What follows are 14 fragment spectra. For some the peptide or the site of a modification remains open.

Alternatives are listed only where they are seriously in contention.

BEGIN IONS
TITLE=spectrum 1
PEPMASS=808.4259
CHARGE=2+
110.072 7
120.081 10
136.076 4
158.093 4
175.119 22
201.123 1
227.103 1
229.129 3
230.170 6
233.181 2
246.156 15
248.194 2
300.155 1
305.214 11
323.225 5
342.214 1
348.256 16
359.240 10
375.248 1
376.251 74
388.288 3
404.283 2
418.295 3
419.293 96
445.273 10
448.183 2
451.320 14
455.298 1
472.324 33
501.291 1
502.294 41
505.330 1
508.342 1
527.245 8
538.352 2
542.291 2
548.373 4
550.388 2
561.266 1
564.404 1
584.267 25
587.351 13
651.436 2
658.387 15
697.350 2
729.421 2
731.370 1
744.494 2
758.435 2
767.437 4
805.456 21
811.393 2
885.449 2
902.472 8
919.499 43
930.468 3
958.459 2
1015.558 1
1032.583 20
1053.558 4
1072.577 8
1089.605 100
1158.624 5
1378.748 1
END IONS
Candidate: (tmtpro)-AC(triox)GLNFADLLAR, probability 90%
Molecular formula: C63[13C]7H115N17[15N]2O22S
Species: Python bivittatus
Peak assignments:
1089.605 y10
376.251 b1
919.499 y8
472.324 y4
584.267 b3
175.119 y1
805.456 y7
1032.583 y9
348.256 a1
658.387 y6
246.156 y2
587.351 y5
305.214 intact tag
120.081 immonium F
359.240 y3
1072.577 y10-NH3
902.472 y8-NH3
527.245 b2
158.093 y1-NH3
930.468 a6
229.129 y2-NH3
811.393 b5
697.350 b4
958.459 b6
448.183 internal NFAD
342.214 y3-NH3
455.298 y4-NH3
300.155 internal ADL
1015.558 y9-NH3

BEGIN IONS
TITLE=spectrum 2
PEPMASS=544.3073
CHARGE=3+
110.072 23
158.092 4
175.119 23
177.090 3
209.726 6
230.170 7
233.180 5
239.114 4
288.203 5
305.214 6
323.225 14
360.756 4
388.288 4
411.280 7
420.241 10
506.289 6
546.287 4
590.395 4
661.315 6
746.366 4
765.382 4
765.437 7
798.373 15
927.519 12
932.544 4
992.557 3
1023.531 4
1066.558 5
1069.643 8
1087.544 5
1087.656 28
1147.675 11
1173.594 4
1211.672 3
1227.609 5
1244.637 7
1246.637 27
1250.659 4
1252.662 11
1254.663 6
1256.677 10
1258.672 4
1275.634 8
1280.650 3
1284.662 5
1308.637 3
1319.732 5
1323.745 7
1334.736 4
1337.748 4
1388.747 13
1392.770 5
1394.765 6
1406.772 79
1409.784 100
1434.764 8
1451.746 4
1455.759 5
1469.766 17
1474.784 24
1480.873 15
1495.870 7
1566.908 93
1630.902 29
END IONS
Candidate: (tmtpro)-DNM(ox)ETLK(tmtpro)R, probability 55%
Peak assignments:
1630.902 prec
175.119 y1
1147.675 y7-CH4SO
420.241 b1
411.280 y4²⁺
305.214 intact tag
506.289 a2
590.395 y2-NH3
746.366 b4-CH4SO
360.756 y3²⁺
158.092 y1-NH3
1211.672 y7

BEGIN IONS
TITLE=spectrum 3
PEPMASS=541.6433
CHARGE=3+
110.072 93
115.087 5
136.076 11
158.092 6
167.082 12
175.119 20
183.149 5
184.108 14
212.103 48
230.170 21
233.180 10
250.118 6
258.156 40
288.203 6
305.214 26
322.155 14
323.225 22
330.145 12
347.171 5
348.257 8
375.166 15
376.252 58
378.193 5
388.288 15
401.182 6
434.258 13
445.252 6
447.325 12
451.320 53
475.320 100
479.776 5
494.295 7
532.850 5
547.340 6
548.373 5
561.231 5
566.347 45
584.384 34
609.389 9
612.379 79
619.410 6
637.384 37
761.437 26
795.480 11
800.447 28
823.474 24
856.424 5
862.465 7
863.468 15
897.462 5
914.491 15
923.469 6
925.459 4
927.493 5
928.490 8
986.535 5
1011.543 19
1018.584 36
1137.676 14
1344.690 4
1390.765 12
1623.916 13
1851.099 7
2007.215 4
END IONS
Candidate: (tmtpro)-AVHPNYADK(tmtpro), probability 99%
Molecular formula: C61[13C]14H117N15[15N]4O20
Species: Python bivittatus
Peak assignments:
475.320 b2
110.072 immonium H
612.379 b3
376.252 b1
451.320 y1
212.103 internal PN
566.347 y2
637.384 y3
584.384 a3
800.447 y4
305.214 intact tag
823.474 b5
1011.543 y6
914.491 y5
375.166 internal PNY
184.108 internal PN-CO
447.325 a2
795.480 a5
136.076 immonium Y
348.257 a1
561.231 internal PNYAD
986.535 b6
897.462 y5-NH3

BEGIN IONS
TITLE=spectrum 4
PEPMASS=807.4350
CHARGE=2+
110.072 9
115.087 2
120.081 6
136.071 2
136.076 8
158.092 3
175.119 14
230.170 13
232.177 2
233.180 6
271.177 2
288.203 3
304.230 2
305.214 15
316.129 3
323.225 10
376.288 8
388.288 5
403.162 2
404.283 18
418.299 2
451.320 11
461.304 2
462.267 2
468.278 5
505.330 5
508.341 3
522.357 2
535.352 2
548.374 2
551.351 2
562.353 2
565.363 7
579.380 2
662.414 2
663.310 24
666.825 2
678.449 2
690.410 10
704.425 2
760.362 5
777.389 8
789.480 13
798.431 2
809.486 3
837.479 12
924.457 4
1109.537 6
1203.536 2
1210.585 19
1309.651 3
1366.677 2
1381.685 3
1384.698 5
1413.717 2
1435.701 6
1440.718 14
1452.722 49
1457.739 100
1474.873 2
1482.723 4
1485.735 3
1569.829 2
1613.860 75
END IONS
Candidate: (tmtpro)-VTGQFPW(diox)SSLR, probability 90%
Molecular formula: C67[13C]7H113N17[15N]2O21
Species: Python bivittatus
Peak assignments:
1613.860 prec
663.310 y5-NH3
1210.585 y10
404.283 b1
305.214 intact tag
175.119 y1
837.479 b5
690.410 b4
376.288 a1
777.389 y6
1109.537 y9
120.081 immonium F
505.330 b2
760.362 y6-NH3
924.457 y7
809.486 a5
288.203 y2
158.092 y1-NH3
462.267 y4
562.353 b3
403.162 internal PW(diox)S
798.431 prec-H2O²⁺
271.177 y2-NH3
662.414 a4

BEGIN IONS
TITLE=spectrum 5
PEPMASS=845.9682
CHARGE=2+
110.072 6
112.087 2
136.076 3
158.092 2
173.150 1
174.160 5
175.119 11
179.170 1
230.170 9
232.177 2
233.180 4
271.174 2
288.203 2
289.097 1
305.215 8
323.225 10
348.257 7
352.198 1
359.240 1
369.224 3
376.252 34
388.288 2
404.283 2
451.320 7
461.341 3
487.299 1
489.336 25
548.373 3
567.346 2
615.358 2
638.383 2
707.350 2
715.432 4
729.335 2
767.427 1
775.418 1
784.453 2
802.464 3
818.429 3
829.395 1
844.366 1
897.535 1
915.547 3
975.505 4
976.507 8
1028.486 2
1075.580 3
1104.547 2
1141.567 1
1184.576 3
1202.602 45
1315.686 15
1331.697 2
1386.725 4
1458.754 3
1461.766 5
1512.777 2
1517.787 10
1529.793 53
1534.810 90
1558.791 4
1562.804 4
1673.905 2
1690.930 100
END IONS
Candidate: (tmtpro)-ALPESLC(cam)QQALR via the M+1 peak, probability 99%
Molecular formula: C66[13C]7H125N19[15N]2O22S
Species: Python bivittatus
Peak assignments:
376.252 b1
489.336 b2
175.119 y1
305.215 intact tag
976.507 y8+i
348.257 a1
975.505 y8
715.432 b4
915.547 b6
461.341 a2
1184.576 y10-NH3
802.464 b5
1075.580 b7
288.203 y2
158.092 y1-NH3
112.087 immonium R-NH3
271.174 y2-NH3
615.358 y5
784.453 b5-H2O
1331.697 b9
1104.547 y9
359.240 y3
897.535 b6-H2O
487.299 y4

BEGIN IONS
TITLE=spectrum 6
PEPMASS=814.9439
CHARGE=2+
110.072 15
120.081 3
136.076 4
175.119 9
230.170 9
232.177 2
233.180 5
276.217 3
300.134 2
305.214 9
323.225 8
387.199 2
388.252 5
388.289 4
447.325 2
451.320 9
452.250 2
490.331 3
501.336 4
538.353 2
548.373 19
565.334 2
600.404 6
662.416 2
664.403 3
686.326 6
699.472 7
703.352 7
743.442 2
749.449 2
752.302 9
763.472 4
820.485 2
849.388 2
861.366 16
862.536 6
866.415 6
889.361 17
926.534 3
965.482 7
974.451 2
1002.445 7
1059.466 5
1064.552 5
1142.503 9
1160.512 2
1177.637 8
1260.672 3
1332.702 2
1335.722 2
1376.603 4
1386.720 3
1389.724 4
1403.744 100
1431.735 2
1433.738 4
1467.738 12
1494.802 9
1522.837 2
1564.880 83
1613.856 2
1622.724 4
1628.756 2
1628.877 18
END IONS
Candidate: (tmtpro)-M(ox)LVVYPW(ox)TQR, probability 30%; else (tmtpro)-M(ox)LVVYP(ox)WTQR, probability 10%
Same sequence; the site is what is uncertain.
Peak assignments (best match):
1628.877 prec
305.214 intact tag
175.119 y1
1177.637 y9
965.482 y7
703.352 y5
699.472 b4-CH4SO
862.536 b5-CH4SO
600.404 b3-CH4SO
686.326 y5-NH3
866.415 y6
1064.552 y8
763.472 b4
501.336 b2-CH4SO
136.076 immonium Y
926.534 b5
664.403 b3
452.250 b1
849.388 y6-NH3
565.334 b2
387.199 y3-NH3

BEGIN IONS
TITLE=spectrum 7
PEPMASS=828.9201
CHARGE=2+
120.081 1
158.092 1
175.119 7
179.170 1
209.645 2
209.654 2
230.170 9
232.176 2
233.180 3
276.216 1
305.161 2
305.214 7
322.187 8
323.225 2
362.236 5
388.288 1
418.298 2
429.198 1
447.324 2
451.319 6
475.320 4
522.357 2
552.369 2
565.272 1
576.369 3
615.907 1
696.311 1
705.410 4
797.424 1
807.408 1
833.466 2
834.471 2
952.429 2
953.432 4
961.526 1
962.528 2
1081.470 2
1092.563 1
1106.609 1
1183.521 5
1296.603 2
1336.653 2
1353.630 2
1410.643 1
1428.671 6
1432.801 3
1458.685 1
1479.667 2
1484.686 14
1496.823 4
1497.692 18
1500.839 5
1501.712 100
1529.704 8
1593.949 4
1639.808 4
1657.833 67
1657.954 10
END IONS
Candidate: (tmtpro)-GITQ(deam)QQMNEFR, probability 90%
Molecular formula: C64[13C]7H114N18[15N]2O23S
Species: Python bivittatus
Peak assignments:
322.187 y2
175.119 y1
305.214 intact tag
362.236 b1
475.320 b2
705.410 b4
576.369 b3
952.429 y7
305.161 y2-NH3
834.471 b5+i
447.324 a2
833.466 b5
1081.470 y8
962.528 b6+i
961.526 b6
158.092 y1-NH3
1092.563 b7
565.272 y4
696.311 y5
120.081 immonium F

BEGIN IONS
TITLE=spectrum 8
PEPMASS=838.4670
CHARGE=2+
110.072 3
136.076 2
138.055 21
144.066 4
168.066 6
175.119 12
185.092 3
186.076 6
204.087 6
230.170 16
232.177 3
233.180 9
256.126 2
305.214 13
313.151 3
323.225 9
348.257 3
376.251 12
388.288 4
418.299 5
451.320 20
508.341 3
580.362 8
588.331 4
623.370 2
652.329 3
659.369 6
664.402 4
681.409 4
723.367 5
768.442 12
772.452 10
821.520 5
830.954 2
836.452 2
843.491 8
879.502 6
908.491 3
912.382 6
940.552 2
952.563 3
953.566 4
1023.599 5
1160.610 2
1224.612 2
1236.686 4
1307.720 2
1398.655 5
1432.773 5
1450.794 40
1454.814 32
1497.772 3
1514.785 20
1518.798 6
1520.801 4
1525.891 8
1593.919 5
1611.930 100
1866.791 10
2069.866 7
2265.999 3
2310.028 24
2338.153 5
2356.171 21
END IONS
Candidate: (tmtpro)-AM(ox)EALASTEK(tmtpro) via the M+1 peak, probability 90%
Molecular formula: C59[13C]14H125N13[15N]4O24S
Species: Python bivittatus
Peak assignments:
451.320 y1
305.214 intact tag
768.442 y4
376.251 b1
772.452 b5-CH4SO
843.491 b6-CH4SO
580.362 y2
659.369 b4-CH4SO
723.367 b4
1023.599 y7
681.409 y3
588.331 b3-CH4SO
953.566 y6+i
348.257 a1
652.329 b3
952.563 y6
1224.612 b9
1160.610 b9-CH4SO
836.452 b5

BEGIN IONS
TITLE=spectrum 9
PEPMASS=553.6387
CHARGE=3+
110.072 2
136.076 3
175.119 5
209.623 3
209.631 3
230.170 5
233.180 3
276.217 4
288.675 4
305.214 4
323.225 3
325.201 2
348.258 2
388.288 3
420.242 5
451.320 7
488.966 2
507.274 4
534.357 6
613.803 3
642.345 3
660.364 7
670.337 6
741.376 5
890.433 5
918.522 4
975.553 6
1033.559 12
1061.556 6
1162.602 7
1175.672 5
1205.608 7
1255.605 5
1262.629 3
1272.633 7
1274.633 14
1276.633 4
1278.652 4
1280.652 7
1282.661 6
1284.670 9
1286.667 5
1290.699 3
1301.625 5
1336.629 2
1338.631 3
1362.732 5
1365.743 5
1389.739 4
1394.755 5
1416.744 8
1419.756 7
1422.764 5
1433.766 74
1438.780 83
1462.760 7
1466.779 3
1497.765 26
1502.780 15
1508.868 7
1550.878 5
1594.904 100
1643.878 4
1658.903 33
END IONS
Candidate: (tmtpro)-DRTPTGEM(ox)K(tmtpro), probability 45%
Peak assignments:
1658.903 prec
1033.559 a7
451.320 y1
660.364 b3-NH3
534.357 y2-CH4SO
1061.556 b7
420.242 b1
1175.672 y8-CH4SO
305.214 intact tag
918.522 y6-CH4SO
288.675 b2²⁺

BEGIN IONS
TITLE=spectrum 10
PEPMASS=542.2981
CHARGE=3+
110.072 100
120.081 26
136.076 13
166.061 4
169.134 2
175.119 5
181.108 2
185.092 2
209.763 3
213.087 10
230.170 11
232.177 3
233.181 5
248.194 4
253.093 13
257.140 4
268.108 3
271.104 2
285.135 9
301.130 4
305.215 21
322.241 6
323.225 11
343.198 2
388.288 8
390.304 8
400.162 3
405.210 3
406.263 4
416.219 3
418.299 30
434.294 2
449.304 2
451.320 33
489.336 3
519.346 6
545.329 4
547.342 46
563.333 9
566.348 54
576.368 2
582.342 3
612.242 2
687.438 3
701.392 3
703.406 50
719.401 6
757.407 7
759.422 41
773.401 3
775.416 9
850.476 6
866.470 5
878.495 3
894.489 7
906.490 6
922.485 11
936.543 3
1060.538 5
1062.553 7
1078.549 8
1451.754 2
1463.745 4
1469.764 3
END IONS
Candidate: (tmtpro)-LEPDFH(ox)DK(tmtpro), probability 70%; else (tmtpro)-LEP(ox)DFHDK(tmtpro), probability 5%
Same sequence; the site is what is uncertain.
Peak assignments (best match):
110.072 immonium H
566.348 y2
547.342 b2
759.422 b4
451.320 y1
418.299 b1
120.081 immonium F
305.215 intact tag
213.087 internal PD
390.304 a1
1078.549 y6
719.401 y3
906.490 b5
519.346 a2
866.470 y4
1060.538 y6-H2O
301.130 internal FH(ox)
878.495 a5
701.392 y3-H2O
434.294 y1-NH3
185.092 internal PD-CO

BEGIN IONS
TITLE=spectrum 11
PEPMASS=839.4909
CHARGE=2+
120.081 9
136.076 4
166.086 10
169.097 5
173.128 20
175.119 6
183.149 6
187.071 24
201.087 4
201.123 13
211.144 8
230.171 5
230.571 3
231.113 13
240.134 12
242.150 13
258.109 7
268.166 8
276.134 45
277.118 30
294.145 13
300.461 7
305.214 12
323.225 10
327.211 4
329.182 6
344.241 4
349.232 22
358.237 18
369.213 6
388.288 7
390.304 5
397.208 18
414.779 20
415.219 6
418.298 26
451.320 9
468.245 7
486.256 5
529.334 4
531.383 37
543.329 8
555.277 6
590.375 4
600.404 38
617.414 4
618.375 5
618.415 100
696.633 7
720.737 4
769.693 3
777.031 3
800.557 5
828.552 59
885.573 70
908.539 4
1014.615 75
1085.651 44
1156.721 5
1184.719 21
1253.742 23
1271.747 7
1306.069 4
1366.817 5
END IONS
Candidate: (tmtpro)-LLSPLGEAVSLQF, probability 99%
Molecular formula: C72[13C]7H129N15[15N]2O22
Species: Python bivittatus
Peak assignments:
618.415 b3
1014.615 b7
885.573 b6
828.552 b5
276.134 y2-H2O
1085.651 b8
600.404 b3-H2O
531.383 b2
277.118 y2-NH3
418.298 b1
187.071 internal GE
1253.742 b10-H2O
1184.719 b9
173.128 internal LS-CO
397.208 internal PLGE
201.123 internal LS
242.150 internal LQ
294.145 y2
305.214 intact tag
166.086 y1
120.081 immonium F
211.144 internal PL
268.166 internal PLG
468.245 internal PLGEA
258.109 internal GEA
1271.747 b10
329.182 internal SLQ
183.149 internal PL-CO
1156.721 a9
390.304 a1
800.557 a5
1366.817 b11-H2O
201.087 internal EA

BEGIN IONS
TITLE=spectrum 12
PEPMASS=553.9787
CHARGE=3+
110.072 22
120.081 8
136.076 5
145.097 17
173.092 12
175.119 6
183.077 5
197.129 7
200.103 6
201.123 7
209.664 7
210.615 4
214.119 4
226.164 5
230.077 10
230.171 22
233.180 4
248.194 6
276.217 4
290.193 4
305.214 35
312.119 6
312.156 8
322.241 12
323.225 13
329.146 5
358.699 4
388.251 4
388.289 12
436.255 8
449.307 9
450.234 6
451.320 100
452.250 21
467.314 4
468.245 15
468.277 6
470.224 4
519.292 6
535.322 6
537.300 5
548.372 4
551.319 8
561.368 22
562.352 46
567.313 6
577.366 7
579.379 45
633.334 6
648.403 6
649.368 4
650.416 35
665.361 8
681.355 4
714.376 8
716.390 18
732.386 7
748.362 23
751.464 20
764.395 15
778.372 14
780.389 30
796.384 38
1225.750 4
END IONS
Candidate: (tmtpro)-M(diox)VNDLTAQK(tmtpro), probability 90%
Molecular formula: C58[13C]14H124N14[15N]4O23S
Species: Python bivittatus
Peak assignments:
451.320 y1
562.352 y2-NH3
579.379 y2
796.384 b4
305.214 intact tag
650.416 y3
561.368 y2-H2O
751.464 y4
468.245 b1
778.372 b4-H2O
567.313 b2
226.164 y1²⁺
329.146 internal VND
681.355 b3
290.193 y2²⁺

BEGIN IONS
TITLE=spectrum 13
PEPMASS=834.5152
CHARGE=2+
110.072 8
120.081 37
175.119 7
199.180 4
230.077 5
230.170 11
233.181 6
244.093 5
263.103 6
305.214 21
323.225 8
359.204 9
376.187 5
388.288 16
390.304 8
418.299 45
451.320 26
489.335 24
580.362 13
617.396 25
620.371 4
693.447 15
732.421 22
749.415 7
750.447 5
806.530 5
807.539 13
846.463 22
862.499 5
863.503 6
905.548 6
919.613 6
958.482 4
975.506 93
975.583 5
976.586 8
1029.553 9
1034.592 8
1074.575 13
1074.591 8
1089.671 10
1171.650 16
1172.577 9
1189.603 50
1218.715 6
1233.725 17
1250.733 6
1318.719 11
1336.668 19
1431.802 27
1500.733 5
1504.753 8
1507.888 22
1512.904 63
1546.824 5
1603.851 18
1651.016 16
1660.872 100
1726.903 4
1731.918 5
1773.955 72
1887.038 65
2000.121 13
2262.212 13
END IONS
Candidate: (tmtpro)-LW(ox)ELLLEK(tmtpro), probability 40%
Peak assignments:
418.299 b1
451.320 y1
305.214 intact tag
693.447 y3
580.362 y2
390.304 a1
749.415 b3
1250.733 y7
863.503 b4+i
919.613 y5
862.499 b4
806.530 y4
975.583 b5
620.371 b2

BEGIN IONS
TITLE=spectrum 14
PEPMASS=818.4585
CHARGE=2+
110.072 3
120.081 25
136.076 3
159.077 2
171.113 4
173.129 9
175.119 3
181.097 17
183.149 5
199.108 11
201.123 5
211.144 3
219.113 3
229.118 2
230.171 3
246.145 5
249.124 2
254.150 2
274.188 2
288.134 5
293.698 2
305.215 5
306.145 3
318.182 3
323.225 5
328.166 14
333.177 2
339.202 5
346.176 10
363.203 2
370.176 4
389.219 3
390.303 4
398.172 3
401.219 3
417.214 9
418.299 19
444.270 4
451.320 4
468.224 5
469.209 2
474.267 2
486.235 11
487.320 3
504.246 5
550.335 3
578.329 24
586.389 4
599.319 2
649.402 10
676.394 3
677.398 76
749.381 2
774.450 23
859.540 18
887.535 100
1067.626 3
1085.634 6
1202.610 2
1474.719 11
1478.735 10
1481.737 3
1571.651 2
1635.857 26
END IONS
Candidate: (tmtpro)-IC(cam)VPIPTFASLN, probability 99%
Molecular formula: C69[13C]7H123N15[15N]2O20S
Species: Python bivittatus
Peak assignments:
887.535 b5
677.398 b3
120.081 immonium F
578.329 b2
774.450 b4
418.299 b1
859.540 a5
181.097 internal PT-H2O
328.166 internal PTF-H2O
199.108 internal PT
346.176 internal PTF
649.402 a3
417.214 internal PTFA
173.129 internal SL-CO
1085.634 b7
246.145 y2
183.149 internal PI-CO
288.134 internal FAS-H2O
201.123 internal SL
305.215 intact tag
504.246 internal PTFAS
171.113 internal PT-CO
390.303 a1
550.335 a2
219.113 internal FA
1067.626 b7-H2O
306.145 internal FAS
211.144 internal PI
249.124 internal TF
229.118 y2-NH3
749.381 y7
333.177 y3
159.077 internal AS

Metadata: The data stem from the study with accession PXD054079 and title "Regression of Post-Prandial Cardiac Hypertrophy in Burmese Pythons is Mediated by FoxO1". Organism: Python bivittatus. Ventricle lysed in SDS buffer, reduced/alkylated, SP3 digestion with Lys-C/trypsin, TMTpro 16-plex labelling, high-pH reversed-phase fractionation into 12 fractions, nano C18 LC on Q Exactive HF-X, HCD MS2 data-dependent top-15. Protease: trypsin. Instrument for these spectra: Q Exactive HF-X. Note that fragments of known charge are reported as if singly charged.